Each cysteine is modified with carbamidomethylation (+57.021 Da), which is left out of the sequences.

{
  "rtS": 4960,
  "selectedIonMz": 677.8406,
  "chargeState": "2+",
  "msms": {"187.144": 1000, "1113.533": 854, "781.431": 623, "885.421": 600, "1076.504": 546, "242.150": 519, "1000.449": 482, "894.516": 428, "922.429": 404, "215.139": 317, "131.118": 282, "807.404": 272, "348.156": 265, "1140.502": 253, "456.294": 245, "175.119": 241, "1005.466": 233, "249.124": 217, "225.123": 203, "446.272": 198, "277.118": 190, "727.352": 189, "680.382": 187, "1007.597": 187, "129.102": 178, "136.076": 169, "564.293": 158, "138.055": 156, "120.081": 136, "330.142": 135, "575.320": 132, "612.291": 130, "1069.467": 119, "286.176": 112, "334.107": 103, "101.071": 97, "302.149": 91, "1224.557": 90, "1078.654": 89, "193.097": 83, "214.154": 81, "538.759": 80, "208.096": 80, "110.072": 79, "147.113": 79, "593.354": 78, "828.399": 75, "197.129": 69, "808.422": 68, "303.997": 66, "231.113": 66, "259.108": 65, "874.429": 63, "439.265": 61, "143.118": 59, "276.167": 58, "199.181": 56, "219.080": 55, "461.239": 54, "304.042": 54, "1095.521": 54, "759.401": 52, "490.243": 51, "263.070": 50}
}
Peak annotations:
| m/z | ion |
|---|---|
| 175.12 | y1 |
| 564.29 | y5 |
| 727.35 | y6 |
| 828.40 | y7 |
| 885.42 | y8 |
| 1000.45 | y9 |
| 1113.53 | y10 |
| 242.15 | b2 |
| 490.24 | y4-NH3 |
| 1095.52 | y10-H2O |
| 1224.56 | y11-NH3 |
| 612.29 | y11-H2O++ |
| 225.12 | b2-NH3 |
| 214.15 | a2 |
| 101.07 | immonium Q |
| 120.08 | immonium F |
| 136.08 | immonium Y |
Ranked matches:
#1 IQLDGTYGNAFR - 99%
Modifications: none
Monoisotopic mass: 1353.6677 Da
Explained intensity: 33%
Bond coverage: 7 of 11
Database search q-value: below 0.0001
Stretches of unproven order: I1-Q2, G8-F11
Further peaks fit a co-eluting peptide: TIAM(ox)DMTEGLTR (2+), giving b2 215.14, y2 276.17, b3 286.18, y4 446.27, y7 807.40, y8 922.43, y9 1069.47, y10 1140.50

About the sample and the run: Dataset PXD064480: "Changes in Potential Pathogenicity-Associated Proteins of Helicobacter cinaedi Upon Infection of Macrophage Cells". Sample: Helicobacter cinaedi CCUG 18818 = ATCC BAA-847. The sample: strain: ATCC BAA-847. Protein cleavage by trypsin. Analysis was carried out on Q Exactive HF.